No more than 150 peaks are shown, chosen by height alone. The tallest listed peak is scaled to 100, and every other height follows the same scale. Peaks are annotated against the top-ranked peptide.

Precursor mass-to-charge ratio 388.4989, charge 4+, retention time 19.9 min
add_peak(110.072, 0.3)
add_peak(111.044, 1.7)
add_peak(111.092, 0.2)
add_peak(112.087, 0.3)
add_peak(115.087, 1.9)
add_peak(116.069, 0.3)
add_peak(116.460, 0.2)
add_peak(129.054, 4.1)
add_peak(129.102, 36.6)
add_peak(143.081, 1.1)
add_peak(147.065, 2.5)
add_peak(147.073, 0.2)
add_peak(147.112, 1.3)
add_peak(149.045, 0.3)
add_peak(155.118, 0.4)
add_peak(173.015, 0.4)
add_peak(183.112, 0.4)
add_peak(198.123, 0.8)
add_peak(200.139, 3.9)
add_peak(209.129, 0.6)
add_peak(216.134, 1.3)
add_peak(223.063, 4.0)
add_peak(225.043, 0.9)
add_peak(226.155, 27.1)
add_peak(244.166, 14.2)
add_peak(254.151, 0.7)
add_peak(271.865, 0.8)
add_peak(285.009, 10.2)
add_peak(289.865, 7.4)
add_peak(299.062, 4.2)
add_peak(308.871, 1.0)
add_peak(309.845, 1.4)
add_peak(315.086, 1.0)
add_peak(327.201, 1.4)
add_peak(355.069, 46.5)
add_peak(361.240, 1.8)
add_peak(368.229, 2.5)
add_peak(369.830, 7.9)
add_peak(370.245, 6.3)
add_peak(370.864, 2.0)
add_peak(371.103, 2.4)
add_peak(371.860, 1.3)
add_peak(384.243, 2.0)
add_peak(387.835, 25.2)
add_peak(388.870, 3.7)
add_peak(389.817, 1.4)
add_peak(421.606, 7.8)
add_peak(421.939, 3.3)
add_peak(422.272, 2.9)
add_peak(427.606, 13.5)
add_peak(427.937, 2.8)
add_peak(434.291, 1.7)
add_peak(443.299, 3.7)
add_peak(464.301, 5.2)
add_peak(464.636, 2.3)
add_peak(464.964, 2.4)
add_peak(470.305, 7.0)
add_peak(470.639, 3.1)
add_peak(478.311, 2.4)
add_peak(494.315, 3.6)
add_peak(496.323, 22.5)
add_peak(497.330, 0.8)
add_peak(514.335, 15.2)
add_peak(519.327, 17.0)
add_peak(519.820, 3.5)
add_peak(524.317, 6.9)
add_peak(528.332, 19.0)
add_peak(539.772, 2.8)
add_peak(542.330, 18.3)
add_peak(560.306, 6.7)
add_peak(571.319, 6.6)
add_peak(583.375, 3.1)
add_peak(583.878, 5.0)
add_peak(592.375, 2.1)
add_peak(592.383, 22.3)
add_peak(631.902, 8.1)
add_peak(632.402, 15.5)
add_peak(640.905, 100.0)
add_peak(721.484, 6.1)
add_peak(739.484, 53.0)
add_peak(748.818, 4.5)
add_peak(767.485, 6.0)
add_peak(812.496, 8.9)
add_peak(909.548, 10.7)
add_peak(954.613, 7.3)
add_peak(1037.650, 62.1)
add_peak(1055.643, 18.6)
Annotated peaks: 147.112 y1 +K; 244.166 y2 +P; 443.299 y4 +AK; 514.335 y5 +A; 739.484 y7 +PK; 370.245 y7²⁺; 434.291 y8²⁺ +K; 289.865 y8³⁺; 954.613 y9 +S; 1055.643 y10 +T; 528.332 y10²⁺; 592.383 y11²⁺ +K; 640.905 y12²⁺ +P; 427.606 y12³⁺; 470.305 y13³⁺ +K; 143.081 b2 +AA; 368.229 b4 +KP; 496.323 b5 +K; 812.496 b8 +TSK; 909.548 b9 +P; 1037.650 b10 +K; 519.327 b10²⁺; 129.102 y1-H2O; 226.155 y2-H2O; 519.820 y10-NH3²⁺; 583.375 y11-H2O²⁺; 631.902 y12-H2O²⁺; 632.402 y12-NH3²⁺; 254.151 b3-NH3; 478.311 b5-H2O; 115.087 a2; 384.243 parent-NH3⁴⁺; 198.123 SK-H2O internal; 200.139 AK internal; 216.134 SK internal; 327.201 PKT internal; 542.330 PKTSK internal; 427.937 y12³⁺ M+1; 470.639 y13³⁺ M+1; 497.330 b5 M+1
Candidate: AAKPKTSKPKAAKPK, 99%
Elemental formula: C70H127N21O18
Calculated mass: 1549.9668 Da
Backbone bonds with an ion: 12 of 14
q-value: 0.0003
Taxon: Mus musculus
Measured neutral mass: 1549.966 Da

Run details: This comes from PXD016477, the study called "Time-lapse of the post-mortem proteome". The sample was taken from Mus musculus. Dentaries cleaned, crushed, HCl-demineralised; pellet resuspended in ammonium bicarbonate/DTT/urea, trypsin digested; nano-LC C18 120 min gradient on Q Exactive, DDA top-10, label-free spectral counting. Sample conditions: strain: CBB6F1; material: mandible (dentary); genotype: wild type; treatment: post-mortem at 21 °C; time: 24 h post-mortem. The peptides result from digestion with trypsin. The peptides were measured on Q Exactive.